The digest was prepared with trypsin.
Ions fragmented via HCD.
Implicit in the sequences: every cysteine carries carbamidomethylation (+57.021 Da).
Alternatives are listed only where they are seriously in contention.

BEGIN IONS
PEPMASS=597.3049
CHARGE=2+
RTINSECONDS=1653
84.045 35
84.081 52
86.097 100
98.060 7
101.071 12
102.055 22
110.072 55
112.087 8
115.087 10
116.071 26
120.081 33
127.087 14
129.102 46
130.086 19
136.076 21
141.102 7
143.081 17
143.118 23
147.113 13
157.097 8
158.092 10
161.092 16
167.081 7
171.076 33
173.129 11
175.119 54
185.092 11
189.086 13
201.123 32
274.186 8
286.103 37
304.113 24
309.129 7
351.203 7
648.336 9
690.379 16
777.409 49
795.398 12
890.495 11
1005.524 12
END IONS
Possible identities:
1. STDISSSVLER, 99%
Modified residues: none
Formula: C48H84N14O21
Matched intensity: 53%
Cleavages seen: 5 of 10
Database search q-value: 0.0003
Order taken from the database: S1-T2, S6-E10
Fragment matches:
84.045 → immonium E-H2O
86.097 → immonium L/I
102.055 → immonium E
112.087 → immonium R-NH3
158.092 → y1-NH3
161.092 → a2
171.076 → b2-H2O
173.129 → internal-IS-CO
175.119 → y1
189.086 → b2
201.123 → internal-IS
286.103 → b3-H2O
304.113 → b3
690.379 → y6
777.409 → y7
890.495 → y8
1005.524 → y9